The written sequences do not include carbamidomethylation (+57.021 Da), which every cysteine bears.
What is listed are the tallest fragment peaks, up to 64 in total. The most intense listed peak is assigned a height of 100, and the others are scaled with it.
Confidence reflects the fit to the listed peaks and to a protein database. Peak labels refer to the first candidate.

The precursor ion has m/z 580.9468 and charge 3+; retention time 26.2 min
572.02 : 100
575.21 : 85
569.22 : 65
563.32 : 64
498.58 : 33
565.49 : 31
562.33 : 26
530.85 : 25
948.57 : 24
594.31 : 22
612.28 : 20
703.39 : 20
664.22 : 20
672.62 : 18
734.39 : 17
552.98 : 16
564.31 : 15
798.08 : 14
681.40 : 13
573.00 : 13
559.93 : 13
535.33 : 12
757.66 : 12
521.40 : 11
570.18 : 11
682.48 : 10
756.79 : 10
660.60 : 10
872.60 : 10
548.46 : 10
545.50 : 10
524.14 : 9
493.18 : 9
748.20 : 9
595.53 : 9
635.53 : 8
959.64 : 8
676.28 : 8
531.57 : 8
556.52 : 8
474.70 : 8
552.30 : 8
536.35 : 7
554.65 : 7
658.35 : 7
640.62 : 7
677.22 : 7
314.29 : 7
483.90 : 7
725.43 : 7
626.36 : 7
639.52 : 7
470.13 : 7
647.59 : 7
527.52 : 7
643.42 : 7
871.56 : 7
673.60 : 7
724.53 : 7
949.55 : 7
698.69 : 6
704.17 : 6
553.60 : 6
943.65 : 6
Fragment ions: 594.31 y5, 681.40 y6 +S, 493.18 y9^2 +SDT, 756.79 y14^2, 959.64 b9, 530.85 b10^2 +T, 660.60 b13^2 +SGD, 798.08 b15^2 +FQ, 565.49 b11-H2O^2, 575.21 precursor-H2O^3
Sequence: DLAKDITSDTSGDFQK, probability 0.90
Mods: none
Elemental formula: C73H117N19O30
Precursor error: -1.6 ppm
Share of listed intensity explained: 23%
Precursor neutral mass: 1739.819 Da
Residues the ladder does not order: D1-L2, A3-T7, S8-D9, G12-D13, F14-Q15

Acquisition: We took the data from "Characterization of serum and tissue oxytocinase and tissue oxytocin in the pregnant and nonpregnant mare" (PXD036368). Organism(s): Equus caballus. Protease for the digest: trypsin. The instrument in this experiment was Orbitrap Fusion. Fragment tolerance: 0.5 m/z.